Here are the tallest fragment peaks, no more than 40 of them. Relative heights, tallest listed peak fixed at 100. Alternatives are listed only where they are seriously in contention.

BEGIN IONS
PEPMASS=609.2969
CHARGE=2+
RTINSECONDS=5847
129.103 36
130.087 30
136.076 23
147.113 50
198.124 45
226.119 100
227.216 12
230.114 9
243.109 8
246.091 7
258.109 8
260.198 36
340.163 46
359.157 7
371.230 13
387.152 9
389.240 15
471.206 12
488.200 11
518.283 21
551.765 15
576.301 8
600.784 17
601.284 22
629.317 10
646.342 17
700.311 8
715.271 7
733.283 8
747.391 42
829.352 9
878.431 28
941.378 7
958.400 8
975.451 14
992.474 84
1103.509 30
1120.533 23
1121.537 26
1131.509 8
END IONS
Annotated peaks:
y1	147.113
y2	260.198
y3	389.240
y4	518.283
y5	646.342
y6	747.391
y7	878.431
y8	992.474
y9	1120.533
b2	226.119
b3	340.163
b4	471.206
b6	700.311
b7	829.352
b8	958.400
y1-H2O	129.103
y1-NH3	130.087
y3-H2O	371.230
y5-NH3	629.317
y8-NH3	975.451
y9-NH3	1103.509
y9-H2O++	551.765
b8-NH3	941.378
a2	198.124
p-NH3++	600.784
int TQ	230.114
int QN	243.109
int NM	246.091
int QE	258.109
int TQE	359.157
int QEE	387.152
int TQEE	488.200
p-NH3++ isotope	601.284
y9 isotope	1121.537
Top hit: PQNMTQEELK, 0.99
Mods: none | Molecular formula: C50H84N14O19S | Theoretical neutral mass: 1216.5758 Da | Cleavages seen: 9 of 9 | Source protein: ELAV-like protein (elavl2, A0A2R8S0A2) | Position in protein: 76-85 | Protein's organism: Danio rerio | Stretches of unproven order: none

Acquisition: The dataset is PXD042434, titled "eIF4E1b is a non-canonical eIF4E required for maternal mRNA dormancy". The biological material was derived from Danio rerio. Enzyme used for proteolysis: trypsin. Fragmentation used: HCD.